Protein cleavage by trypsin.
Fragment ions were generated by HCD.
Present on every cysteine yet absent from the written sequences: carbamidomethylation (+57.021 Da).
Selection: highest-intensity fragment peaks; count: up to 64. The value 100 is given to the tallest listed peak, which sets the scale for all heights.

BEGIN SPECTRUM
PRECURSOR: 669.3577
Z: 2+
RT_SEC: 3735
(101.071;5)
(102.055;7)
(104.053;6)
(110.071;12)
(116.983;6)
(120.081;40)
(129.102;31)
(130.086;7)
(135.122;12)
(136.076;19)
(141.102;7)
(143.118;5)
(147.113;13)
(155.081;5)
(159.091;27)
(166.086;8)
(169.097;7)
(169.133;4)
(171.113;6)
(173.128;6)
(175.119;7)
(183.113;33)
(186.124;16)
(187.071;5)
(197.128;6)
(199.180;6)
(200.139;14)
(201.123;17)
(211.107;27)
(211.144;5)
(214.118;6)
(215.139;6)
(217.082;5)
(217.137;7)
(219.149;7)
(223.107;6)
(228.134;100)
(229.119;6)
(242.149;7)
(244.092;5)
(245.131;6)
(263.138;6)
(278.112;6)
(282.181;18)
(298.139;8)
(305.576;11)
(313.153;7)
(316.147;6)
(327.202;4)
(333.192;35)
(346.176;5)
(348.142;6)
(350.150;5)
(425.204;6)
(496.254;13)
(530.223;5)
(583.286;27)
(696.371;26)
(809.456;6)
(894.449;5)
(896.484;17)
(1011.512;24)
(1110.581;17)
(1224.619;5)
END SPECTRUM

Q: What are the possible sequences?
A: LNVDSIISYWK - very high, 99%

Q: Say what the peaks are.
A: 129.102 (y1-H2O), 130.086 (y1-NH3), 136.076 (imm. Y), 147.113 (y1), 159.091 (imm. W), 173.128 (int SI-CO), 183.113 (int SI-H2O), 186.124 (int NV-CO), 200.139 (a2), 201.123 (int SI), 211.107 (b2-NH3), 214.118 (int NV), 228.134 (b2), 298.139 (int DSI-H2O), 316.147 (int DSI), 327.202 (b3), 333.192 (y2), 350.150 (int YW), 425.204 (b4-NH3), 496.254 (y3), 583.286 (y4), 696.371 (y5), 809.456 (y6), 896.484 (y7), 1011.512 (y8), 1110.581 (y9), 1224.619 (y10)

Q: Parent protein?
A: Chitinase-like protein 3 (Chil3, O35744), residues 241 to 251.

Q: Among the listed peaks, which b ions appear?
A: b2 and b3.